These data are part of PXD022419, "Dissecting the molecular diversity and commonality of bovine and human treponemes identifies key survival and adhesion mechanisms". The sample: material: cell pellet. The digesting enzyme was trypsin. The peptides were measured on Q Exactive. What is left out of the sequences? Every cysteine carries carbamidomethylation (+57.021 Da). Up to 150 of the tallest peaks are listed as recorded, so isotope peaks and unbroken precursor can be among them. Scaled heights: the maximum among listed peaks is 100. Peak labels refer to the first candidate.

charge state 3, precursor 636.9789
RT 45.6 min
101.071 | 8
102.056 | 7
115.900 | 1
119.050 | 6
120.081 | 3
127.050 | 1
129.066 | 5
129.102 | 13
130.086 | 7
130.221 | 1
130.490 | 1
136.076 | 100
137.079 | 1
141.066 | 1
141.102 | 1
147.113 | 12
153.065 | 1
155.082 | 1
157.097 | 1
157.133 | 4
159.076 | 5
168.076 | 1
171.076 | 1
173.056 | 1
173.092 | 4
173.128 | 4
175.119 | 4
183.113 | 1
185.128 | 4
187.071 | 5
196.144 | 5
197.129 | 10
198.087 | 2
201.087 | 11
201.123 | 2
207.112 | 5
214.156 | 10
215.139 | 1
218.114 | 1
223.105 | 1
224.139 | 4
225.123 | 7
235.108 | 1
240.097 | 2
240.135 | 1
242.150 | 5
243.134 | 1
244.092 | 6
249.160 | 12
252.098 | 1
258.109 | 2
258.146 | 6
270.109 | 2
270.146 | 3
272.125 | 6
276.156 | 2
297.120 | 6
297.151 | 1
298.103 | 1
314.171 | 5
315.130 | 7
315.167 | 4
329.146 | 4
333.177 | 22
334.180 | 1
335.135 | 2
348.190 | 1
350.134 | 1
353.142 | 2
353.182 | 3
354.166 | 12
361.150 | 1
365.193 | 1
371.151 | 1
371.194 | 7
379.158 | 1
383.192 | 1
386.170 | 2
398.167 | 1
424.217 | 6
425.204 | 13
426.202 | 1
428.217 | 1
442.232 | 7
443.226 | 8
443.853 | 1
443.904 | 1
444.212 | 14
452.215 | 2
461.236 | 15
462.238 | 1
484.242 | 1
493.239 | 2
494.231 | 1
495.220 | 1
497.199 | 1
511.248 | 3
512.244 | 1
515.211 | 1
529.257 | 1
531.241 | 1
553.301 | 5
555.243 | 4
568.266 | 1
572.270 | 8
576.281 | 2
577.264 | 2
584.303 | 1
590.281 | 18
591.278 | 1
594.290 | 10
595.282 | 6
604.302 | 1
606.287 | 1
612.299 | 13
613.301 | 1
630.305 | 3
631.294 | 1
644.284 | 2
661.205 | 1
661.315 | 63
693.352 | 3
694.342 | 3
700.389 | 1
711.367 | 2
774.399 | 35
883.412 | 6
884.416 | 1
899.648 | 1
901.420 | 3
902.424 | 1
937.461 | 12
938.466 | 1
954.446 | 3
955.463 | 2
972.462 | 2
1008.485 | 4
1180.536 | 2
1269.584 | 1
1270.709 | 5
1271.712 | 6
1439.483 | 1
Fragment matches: 147.11 is y1 +K, 276.16 is y2 +E, 333.18 is y3 +G, 461.24 is y4 +Q, 590.28 is y5 +E, 661.32 is y6 +A, 774.40 is y7 +I, 937.46 is y8 +Y, 1008.49 is y9 +A, 1180.54 is y11 +GD, 594.29 is y17+++, 242.15 is b2 +QI, 371.19 is b3 +E, 442.23 is b4 +A, 529.26 is b5 +S, 630.31 is b6 +T, 901.42 is b9 +VGD, 972.46 is b10 +A, 129.10 is y1-H2O, 130.09 is y1-NH3, 258.15 is y2-H2O, 315.17 is y3-H2O, 443.23 is y4-H2O, 444.21 is y4-NH3, 572.27 is y5-H2O, 644.28 is y6-NH3, 224.14 is b2-H2O, 225.12 is b2-NH3, 353.18 is b3-H2O, 354.17 is b3-NH3, 424.22 is b4-H2O, 425.20 is b4-NH3, 511.25 is b5-H2O, 512.24 is b5-NH3, 612.30 is b6-H2O, 711.37 is b7-H2O, 883.41 is b9-H2O, 954.45 is b10-H2O, 101.07 is a1, 214.16 is a2, 631.29 is precursor-NH3+++, 141.07 is internal AS-H2O, 157.10 is internal VG, 157.13 is internal IA-CO, 159.08 is internal AS, 173.06 is internal GD, 173.09 is internal EA-CO, 173.13 is internal TV-CO, 183.11 is internal TV-H2O, 185.13 is internal IA, 187.07 is internal DA, 201.09 is internal EA, 201.12 is internal TV, 207.11 is internal AY-CO, 215.14 is internal IE-CO, 235.11 is internal AY, 240.10 is internal EQ-H2O, 243.13 is internal IE, 244.09 is internal GDA, 258.11 is internal EQ, 272.13 is internal VGD, 297.12 is internal EQG-H2O, 314.17 is internal IEA, 315.13 is internal EQG, 329.15 is internal AEQ, 348.19 is internal AYI, 350.13 is internal DAY, 386.17 is internal AEQG, 102.06 is imm. E, 136.08 is imm. Y, 137.08 is imm. Y iso1, 334.18 is y3 iso1, 462.24 is y4 iso1, 613.30 is b6-H2O iso1, 884.42 is b9-H2O iso1, 902.42 is b9 iso1, 938.47 is y8 iso1
Ranked matches:
* QIEASTVGDAYIAEQGEK (secure, 99%)
PTMs: none; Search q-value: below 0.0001; From protein: Electron transport complex, RnfABCDGE type, G subunit (rnfG, A0A0B7GRV7); Position in protein: 65-82; Measured neutral mass: 1907.915 Da; Order taken from the database: G8-D9